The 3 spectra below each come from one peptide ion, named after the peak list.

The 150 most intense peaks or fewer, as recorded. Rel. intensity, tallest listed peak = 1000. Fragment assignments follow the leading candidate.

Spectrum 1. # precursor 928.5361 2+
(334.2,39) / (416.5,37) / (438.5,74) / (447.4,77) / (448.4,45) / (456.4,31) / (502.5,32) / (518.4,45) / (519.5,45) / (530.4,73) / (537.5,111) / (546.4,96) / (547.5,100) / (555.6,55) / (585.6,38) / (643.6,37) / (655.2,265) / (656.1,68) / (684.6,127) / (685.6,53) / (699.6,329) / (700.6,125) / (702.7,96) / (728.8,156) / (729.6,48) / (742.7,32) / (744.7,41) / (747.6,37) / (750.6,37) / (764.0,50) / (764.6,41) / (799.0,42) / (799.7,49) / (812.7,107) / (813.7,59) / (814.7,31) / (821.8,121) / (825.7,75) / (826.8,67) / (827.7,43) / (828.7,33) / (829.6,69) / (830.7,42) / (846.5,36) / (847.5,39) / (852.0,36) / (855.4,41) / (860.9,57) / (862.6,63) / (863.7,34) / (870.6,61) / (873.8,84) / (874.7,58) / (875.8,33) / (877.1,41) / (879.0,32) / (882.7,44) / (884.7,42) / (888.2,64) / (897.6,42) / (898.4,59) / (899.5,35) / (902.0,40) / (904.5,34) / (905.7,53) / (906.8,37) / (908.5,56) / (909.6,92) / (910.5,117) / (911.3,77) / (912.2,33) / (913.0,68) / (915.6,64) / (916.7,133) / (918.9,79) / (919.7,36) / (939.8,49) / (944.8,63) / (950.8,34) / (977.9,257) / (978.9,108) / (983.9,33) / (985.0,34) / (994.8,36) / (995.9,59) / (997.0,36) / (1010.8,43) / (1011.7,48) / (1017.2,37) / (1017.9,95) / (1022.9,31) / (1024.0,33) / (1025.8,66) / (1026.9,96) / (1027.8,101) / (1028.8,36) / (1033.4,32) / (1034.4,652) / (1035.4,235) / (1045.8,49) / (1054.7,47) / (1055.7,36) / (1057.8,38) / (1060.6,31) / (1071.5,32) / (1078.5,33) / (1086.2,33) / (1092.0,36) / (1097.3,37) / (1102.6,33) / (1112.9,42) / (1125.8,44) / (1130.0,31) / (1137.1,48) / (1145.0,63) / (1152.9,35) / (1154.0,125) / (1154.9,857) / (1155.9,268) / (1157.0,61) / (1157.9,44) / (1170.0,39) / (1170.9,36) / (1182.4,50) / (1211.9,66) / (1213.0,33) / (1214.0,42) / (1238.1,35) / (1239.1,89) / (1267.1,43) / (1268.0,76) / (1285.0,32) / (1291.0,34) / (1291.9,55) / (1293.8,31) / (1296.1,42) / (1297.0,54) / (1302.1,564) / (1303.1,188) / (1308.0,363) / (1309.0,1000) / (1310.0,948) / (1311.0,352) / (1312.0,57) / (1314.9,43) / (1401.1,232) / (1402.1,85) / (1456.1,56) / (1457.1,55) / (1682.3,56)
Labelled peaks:
y3 +QIR 416.5
y4 +N 530.4
y5 +L 643.6
y6 +T 744.7
y7 +E 873.8
y8 +A 944.8
y9 +I 1057.8
y10 +P 1154.9
y11 +F 1302.1
y12 +V 1401.1
y15²⁺ +AAV 821.8
b5 456.4
b6 +V 555.6
b7 +F 702.7
b8 +P 799.7
b10 +IA 983.9
b11 +E 1112.9
b12 +T 1214.0
b16 1682.3
y11-NH3 1285.0
y15-H2O²⁺ 812.7
b5-H2O 438.5
b6-H2O 537.5
b7-H2O 684.6
b13-H2O 1309.0
b7-H2O iso1 685.6
y7 iso1 874.7
y10 iso1 1155.9
y11 iso1 1303.1
b13-H2O iso1 1310.0
y12 iso1 1402.1
Ranking:
#1 TIAAVVFPIAETLNQIR, 99%

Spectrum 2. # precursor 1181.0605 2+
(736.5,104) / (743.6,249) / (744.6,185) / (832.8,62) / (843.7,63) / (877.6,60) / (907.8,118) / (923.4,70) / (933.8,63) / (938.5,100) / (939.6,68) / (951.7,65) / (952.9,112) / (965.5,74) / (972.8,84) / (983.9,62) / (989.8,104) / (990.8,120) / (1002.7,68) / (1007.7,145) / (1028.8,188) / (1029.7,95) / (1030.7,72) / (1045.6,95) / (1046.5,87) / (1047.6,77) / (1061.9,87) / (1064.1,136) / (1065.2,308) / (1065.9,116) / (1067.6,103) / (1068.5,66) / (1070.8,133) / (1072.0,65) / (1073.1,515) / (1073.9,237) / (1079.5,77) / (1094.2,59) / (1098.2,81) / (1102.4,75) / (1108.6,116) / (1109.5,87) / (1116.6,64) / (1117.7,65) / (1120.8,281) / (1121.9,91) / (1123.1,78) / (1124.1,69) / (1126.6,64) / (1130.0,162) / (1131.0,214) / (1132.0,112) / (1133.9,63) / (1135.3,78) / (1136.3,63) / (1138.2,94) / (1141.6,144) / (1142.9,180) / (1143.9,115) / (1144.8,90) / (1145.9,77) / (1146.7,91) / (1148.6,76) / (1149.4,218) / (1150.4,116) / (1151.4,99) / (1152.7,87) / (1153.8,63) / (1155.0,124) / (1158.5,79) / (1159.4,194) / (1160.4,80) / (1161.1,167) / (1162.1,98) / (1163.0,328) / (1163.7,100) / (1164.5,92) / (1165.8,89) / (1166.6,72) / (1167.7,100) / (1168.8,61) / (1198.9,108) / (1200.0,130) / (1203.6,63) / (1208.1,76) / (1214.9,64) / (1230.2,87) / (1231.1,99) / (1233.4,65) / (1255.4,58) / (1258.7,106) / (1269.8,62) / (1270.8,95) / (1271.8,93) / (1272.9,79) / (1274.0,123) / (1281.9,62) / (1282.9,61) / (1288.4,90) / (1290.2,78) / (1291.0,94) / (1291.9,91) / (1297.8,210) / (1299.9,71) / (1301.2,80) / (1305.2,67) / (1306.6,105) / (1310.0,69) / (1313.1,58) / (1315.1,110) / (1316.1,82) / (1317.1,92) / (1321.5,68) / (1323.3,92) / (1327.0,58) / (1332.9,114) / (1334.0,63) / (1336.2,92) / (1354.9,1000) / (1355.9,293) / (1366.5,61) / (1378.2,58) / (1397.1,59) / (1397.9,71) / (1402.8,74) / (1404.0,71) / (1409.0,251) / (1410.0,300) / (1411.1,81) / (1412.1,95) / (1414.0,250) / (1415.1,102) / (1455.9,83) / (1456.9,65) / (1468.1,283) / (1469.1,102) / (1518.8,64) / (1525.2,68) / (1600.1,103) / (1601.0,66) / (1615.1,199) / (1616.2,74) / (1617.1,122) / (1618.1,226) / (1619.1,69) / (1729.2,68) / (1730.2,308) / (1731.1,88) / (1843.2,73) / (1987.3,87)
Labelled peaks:
y7 907.8
y8 +Y 1070.8
y10 +LN 1297.8
y11 +G 1354.9
y12 +L 1468.1
y13 +F 1615.1
y14 +D 1730.2
y15 +I 1843.2
y17 +GS 1987.3
b9 1007.7
b14 1618.1
b8-NH3 877.6
b9-H2O 989.8
b9-NH3 990.8
b12-H2O 1274.0
y11 iso1 1355.9
y12 iso1 1469.1
y13 iso1 1616.2
b14 iso1 1619.1
y14 iso1 1731.1
Ranking:
#1 NLM[Oxidation]GSIDFLGLNYYTSM[Oxidation]YVK, 99%

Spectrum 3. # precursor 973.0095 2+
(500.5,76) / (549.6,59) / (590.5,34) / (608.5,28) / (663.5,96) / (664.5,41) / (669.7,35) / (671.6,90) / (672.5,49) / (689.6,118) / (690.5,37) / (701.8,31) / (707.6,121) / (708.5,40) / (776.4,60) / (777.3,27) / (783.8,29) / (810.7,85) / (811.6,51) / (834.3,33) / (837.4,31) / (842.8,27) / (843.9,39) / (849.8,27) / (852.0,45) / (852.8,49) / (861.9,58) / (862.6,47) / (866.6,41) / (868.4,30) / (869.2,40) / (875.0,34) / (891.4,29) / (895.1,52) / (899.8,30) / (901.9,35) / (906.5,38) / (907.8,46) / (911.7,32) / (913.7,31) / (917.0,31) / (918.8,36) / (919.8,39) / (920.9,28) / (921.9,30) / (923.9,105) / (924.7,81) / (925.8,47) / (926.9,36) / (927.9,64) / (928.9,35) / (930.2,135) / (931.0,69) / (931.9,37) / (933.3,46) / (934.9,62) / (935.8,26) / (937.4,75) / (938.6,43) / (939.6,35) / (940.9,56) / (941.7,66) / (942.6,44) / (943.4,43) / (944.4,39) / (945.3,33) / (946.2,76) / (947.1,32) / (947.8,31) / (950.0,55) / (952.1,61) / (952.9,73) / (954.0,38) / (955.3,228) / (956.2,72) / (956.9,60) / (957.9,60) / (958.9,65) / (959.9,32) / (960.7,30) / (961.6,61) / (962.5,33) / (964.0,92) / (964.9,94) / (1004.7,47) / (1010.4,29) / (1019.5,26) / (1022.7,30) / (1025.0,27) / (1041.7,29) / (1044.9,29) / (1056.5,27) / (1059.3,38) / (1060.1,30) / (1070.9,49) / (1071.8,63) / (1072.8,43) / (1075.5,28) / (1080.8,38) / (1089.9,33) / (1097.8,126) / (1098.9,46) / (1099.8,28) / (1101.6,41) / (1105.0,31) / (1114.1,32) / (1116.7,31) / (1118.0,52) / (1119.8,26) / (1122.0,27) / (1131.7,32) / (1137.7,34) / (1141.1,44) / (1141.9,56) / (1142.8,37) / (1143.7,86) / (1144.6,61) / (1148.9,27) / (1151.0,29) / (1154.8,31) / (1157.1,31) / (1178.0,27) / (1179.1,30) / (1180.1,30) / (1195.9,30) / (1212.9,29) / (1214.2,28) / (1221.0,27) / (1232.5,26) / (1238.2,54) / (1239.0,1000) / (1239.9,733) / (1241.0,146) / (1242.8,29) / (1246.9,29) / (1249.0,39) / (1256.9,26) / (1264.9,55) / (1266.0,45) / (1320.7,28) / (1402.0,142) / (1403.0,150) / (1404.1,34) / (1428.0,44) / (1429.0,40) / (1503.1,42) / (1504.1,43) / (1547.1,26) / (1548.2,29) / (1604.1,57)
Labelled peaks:
y5 500.5
y6 +Y 663.5
y7 +F 810.7
y8 +L 923.9
y11 +PAF 1239.0
y12 +Y 1402.0
y13 +T 1503.1
y14 +T 1604.1
b6 707.6
b9 +PAF 1022.7
b6-H2O 689.6
b11-H2O 1264.9
precursor-H2O²⁺ 964.0
y6 iso1 664.5
b6-H2O iso1 690.5
b6 iso1 708.5
y7 iso1 811.6
y11 iso1 1239.9
b11-H2O iso1 1266.0
y12 iso1 1403.0
y13 iso1 1504.1
Ranking:
#1 LEVTTYPAFLFYPAGQK, 99%

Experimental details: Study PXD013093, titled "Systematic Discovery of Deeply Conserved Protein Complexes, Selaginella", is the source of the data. Organism(s): Selaginella moellendorffii. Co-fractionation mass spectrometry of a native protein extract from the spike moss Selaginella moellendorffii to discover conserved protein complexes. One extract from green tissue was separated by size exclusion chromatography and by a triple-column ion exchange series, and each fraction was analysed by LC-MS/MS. Sample conditions: run type: fraction series; material: green tissue; extract: native protein extract, size exclusion chromatography; fraction: SEC fraction 23. Digestion of the proteins employed trypsin. Which instrument? Orbitrap Fusion Lumos. Fragment tolerance: 0.5 m/z.